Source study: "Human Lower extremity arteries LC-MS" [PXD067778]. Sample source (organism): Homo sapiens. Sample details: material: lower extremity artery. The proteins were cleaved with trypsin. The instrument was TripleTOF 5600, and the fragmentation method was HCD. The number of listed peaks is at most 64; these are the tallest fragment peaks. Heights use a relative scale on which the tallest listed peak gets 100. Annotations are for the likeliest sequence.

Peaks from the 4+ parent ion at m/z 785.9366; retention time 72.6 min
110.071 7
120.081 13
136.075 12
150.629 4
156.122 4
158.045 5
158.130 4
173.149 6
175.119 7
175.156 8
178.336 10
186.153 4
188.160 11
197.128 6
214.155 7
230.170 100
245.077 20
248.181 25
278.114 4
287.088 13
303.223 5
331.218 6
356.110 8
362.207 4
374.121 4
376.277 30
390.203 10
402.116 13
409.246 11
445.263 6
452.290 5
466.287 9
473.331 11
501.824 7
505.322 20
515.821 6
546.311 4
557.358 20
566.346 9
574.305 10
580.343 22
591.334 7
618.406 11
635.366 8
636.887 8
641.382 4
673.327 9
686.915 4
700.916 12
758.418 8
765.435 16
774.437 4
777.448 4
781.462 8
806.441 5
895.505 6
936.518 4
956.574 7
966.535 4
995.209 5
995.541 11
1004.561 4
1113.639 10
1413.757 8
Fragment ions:
y1 +K(tmt) 376.277
y2 +E 505.322
y3 +I 618.406
y4 +Y 781.462
y5 +N 895.505
y8++ +RFA 635.366
y11++ +LND 806.441
b1 +(tmt)-T 331.218
b2 +N 445.263
b3 +E 574.305
b4++ +K(tmt) 466.287
b5++ +V 515.821
b6++ +E 580.343
b7++ +L 636.887
b8++ +Q 700.916
b9++ +E 765.435
b12++ +LND 936.518
a1 303.223
a3 546.311
F immonium 120.081
Y immonium 136.075
cleaved tag 230.170
Top hit: (tmt)-TNEK(tmt)VELQELNDRFANYIEK(tmt)
Certainty: almost certain
Modifications: a TMT 6/10/11-plex tag on the N-terminus, a TMT 6/10/11-plex tag on K4 and a TMT 6/10/11-plex tag on K20
Formula: C131[13C]12H229N32[15N]3O43
Calculated monoisotopic mass: 3139.7122 Da
Mass error: +1.6 ppm
Share of listed intensity explained: 49%
Protein: Desmin (DES, P17661)
Location: 106-125
Organism: Homo sapiens
Neutral mass: 3139.717 Da
Stretches of unproven order: L10-D12, R13-A15